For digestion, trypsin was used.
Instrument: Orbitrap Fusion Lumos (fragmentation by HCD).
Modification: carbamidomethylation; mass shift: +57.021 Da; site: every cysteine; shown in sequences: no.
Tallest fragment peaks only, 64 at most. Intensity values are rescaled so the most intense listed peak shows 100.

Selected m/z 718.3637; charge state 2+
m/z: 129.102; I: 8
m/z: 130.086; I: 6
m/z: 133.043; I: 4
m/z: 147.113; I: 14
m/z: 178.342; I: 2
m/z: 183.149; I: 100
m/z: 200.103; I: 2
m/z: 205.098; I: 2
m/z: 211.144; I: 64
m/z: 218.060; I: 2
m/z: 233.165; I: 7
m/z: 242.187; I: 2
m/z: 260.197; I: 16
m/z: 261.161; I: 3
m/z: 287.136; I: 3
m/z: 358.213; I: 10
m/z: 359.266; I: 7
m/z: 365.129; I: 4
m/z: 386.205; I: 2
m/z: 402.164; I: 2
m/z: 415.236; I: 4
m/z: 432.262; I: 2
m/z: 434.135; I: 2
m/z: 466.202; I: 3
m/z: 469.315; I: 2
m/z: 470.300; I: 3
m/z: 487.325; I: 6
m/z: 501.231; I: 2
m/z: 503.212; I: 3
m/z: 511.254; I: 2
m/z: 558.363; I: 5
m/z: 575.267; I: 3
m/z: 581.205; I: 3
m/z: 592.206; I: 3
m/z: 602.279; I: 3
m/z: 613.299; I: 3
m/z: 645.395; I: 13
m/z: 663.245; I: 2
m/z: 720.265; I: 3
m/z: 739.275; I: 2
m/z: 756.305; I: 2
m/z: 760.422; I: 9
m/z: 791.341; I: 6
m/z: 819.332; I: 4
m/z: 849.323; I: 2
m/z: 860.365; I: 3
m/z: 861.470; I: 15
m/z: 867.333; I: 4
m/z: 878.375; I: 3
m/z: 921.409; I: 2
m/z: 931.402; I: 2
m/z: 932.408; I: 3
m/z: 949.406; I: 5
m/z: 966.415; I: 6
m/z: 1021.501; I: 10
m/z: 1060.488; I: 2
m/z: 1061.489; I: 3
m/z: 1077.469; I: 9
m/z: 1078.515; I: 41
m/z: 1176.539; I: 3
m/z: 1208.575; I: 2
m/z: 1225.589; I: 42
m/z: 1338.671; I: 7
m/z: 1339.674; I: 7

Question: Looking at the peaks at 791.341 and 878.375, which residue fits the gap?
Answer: Gap: 87.034 | Match: serine (S) | Residue mass: 87.032

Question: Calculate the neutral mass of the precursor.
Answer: Multiplying (m/z − 1.00728) by 2 gives a neutral mass of 1434.713 Da.

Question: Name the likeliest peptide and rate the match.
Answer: PLFGCTDSAQVLK (prob. 0.99)

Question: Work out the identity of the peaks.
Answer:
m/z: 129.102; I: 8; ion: y(1)-H2O
m/z: 130.086; I: 6; ion: y(1)-NH3
m/z: 133.043; I: 4; ion: Imm-C(cam)
m/z: 147.113; I: 14; ion: y(1)
m/z: 178.342; I: 2; ion: n/a
m/z: 183.149; I: 100; ion: a(2)
m/z: 200.103; I: 2; ion: AQ internal
m/z: 205.098; I: 2; ion: FG internal
m/z: 211.144; I: 64; ion: b(2)
m/z: 218.060; I: 2; ion: GC internal
m/z: 233.165; I: 7; ion: LF-CO internal
m/z: 242.187; I: 2; ion: y(2)-H2O
m/z: 260.197; I: 16; ion: y(2)
m/z: 261.161; I: 3; ion: LF internal
m/z: 287.136; I: 3; ion: SAQ internal
m/z: 358.213; I: 10; ion: b(3)
m/z: 359.266; I: 7; ion: y(3)
m/z: 365.129; I: 4; ion: FGC internal
m/z: 386.205; I: 2; ion: SAQV internal
m/z: 402.164; I: 2; ion: DSAQ internal
m/z: 415.236; I: 4; ion: b(4)
m/z: 432.262; I: 2; ion: n/a
m/z: 434.135; I: 2; ion: GCTD internal
m/z: 466.202; I: 3; ion: n/a
m/z: 469.315; I: 2; ion: y(4)-H2O
m/z: 470.300; I: 3; ion: y(4)-NH3
m/z: 487.325; I: 6; ion: y(4)
m/z: 501.231; I: 2; ion: n/a
m/z: 503.212; I: 3; ion: n/a
m/z: 511.254; I: 2; ion: y(9)++
m/z: 558.363; I: 5; ion: y(5)
m/z: 575.267; I: 3; ion: b(5)
m/z: 581.205; I: 3; ion: n/a
m/z: 592.206; I: 3; ion: n/a
m/z: 602.279; I: 3; ion: n/a
m/z: 613.299; I: 3; ion: y(11)++
m/z: 645.395; I: 13; ion: y(6)
m/z: 663.245; I: 2; ion: n/a
m/z: 720.265; I: 3; ion: n/a
m/z: 739.275; I: 2; ion: n/a
m/z: 756.305; I: 2; ion: n/a
m/z: 760.422; I: 9; ion: y(7)
m/z: 791.341; I: 6; ion: b(7)
m/z: 819.332; I: 4; ion: n/a
m/z: 849.323; I: 2; ion: n/a
m/z: 860.365; I: 3; ion: b(8)-H2O
m/z: 861.470; I: 15; ion: y(8)
m/z: 867.333; I: 4; ion: n/a
m/z: 878.375; I: 3; ion: b(8)
m/z: 921.409; I: 2; ion: a(9)
m/z: 931.402; I: 2; ion: b(9)-H2O
m/z: 932.408; I: 3; ion: b(9)-H2O isotope
m/z: 949.406; I: 5; ion: b(9)
m/z: 966.415; I: 6; ion: n/a
m/z: 1021.501; I: 10; ion: y(9)
m/z: 1060.488; I: 2; ion: n/a
m/z: 1061.489; I: 3; ion: y(10)-NH3
m/z: 1077.469; I: 9; ion: b(10)
m/z: 1078.515; I: 41; ion: y(10)
m/z: 1176.539; I: 3; ion: b(11)
m/z: 1208.575; I: 2; ion: y(11)-NH3
m/z: 1225.589; I: 42; ion: y(11)
m/z: 1338.671; I: 7; ion: y(12)
m/z: 1339.674; I: 7; ion: y(12) isotope